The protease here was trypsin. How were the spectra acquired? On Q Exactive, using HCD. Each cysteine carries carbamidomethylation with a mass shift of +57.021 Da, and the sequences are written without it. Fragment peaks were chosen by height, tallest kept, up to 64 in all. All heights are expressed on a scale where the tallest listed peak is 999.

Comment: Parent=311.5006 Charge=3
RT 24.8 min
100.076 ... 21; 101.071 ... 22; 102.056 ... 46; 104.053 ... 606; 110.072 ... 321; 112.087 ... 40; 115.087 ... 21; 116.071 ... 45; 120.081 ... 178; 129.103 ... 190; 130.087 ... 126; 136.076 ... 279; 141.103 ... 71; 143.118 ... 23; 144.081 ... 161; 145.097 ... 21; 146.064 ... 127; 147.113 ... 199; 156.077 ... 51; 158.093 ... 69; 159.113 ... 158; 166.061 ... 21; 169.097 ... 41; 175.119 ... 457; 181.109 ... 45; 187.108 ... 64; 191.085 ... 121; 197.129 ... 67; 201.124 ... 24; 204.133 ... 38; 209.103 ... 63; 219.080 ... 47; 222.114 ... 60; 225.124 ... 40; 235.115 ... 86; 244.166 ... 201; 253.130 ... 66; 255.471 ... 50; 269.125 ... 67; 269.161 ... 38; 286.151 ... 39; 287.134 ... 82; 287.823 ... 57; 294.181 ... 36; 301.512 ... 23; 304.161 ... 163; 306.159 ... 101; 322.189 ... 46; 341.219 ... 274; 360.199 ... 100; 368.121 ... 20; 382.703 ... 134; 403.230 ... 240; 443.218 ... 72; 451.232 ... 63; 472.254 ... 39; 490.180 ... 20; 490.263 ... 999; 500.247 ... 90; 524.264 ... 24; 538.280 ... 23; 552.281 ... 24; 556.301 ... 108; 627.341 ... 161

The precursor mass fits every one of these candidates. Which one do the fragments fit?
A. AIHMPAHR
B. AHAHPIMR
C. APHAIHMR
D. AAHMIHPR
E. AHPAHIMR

Best fit: C
The counts of b and y ions that match are 3 for A, 4 for B, 8 for C, 2 for D and 5 for E.

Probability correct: 99%
Peak annotations: y1 +R = 175.119; y3 +HM = 443.218; y3^2+ = 222.114; y4 +I = 556.301; y6^2+ +HA = 382.703; y6^3+ = 255.471; y7^3+ +P = 287.823; b2 +AP = 169.097; b3 +H = 306.159; b6 +AIH = 627.341; y1-NH3 = 158.093; a2 = 141.103; int(HAI) = 322.189; imm(M) = 104.053; imm(H) = 110.072; imm(R-NH3) = 112.087